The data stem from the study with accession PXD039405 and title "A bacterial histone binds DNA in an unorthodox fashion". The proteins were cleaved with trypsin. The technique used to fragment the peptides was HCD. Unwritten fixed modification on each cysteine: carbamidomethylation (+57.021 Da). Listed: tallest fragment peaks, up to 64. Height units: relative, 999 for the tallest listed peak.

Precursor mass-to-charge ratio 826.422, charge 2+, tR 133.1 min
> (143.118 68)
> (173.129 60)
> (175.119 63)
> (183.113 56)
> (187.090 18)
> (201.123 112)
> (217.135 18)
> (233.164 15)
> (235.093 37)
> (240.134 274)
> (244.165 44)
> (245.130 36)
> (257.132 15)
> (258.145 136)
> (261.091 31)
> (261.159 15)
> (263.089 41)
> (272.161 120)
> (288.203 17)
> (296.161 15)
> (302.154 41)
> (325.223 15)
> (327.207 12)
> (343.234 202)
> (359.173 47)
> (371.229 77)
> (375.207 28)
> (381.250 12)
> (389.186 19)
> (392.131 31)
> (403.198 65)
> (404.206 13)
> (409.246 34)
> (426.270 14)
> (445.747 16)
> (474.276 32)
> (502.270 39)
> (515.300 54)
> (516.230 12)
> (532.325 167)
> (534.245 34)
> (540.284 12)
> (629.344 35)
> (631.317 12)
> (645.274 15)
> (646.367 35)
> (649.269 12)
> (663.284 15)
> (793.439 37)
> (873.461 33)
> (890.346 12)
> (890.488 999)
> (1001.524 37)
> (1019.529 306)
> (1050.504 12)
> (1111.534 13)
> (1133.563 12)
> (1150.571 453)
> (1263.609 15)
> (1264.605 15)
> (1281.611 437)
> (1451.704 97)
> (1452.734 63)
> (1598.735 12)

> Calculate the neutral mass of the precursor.
Subtract 1.00728 from the m/z and multiply the result by 2: 1650.829 Da.

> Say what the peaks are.
m/z 173.129: a2
m/z 175.119: y1
m/z 183.113: b2-H2O
m/z 201.123: b2
m/z 217.135: int(IM-CO)
m/z 233.164: int(FL-CO)
m/z 235.093: int(MM-CO)
m/z 240.134: b3-H2O
m/z 245.130: int(IM)
m/z 258.145: b3
m/z 261.091: int(ME)
m/z 261.159: int(FL)
m/z 263.089: int(MM)
m/z 272.161: int(TGI)
m/z 288.203: y2
m/z 302.154: int(GIM)
m/z 343.234: a4
m/z 359.173: int(PFN)
m/z 371.229: b4
m/z 392.131: int(MME)
m/z 403.198: int(TGIM)
m/z 445.747: y7++
m/z 474.276: a5
m/z 502.270: b5
m/z 515.300: y4-NH3
m/z 532.325: y4
m/z 629.344: y5-NH3
m/z 646.367: y5
m/z 793.439: y6
m/z 873.461: y7-NH3
m/z 890.488: y7
m/z 1001.524: y8-H2O
m/z 1019.529: y8
m/z 1150.571: y9
m/z 1263.609: y10-H2O
m/z 1264.605: y10-H2O isotope
m/z 1281.611: y10
m/z 1451.704: y12

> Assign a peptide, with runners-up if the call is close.
VTGIMMEPFNPFLR
Conf.: firm

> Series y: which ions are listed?
y1, y2, y4, y5, y6, y7, y8, y9, y10 and y12.

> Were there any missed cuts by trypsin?
No, none.

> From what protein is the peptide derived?
Fimbrial assembly membrane protein (pilM, Q6MPJ0, Bdellovibrio bacteriovorus), residues 303 to 316.

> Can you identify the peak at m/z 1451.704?
The ion at m/z 1451.704 is y12, corresponding to the last 12 residues (GIMMEPFNPFLR), charge 1+.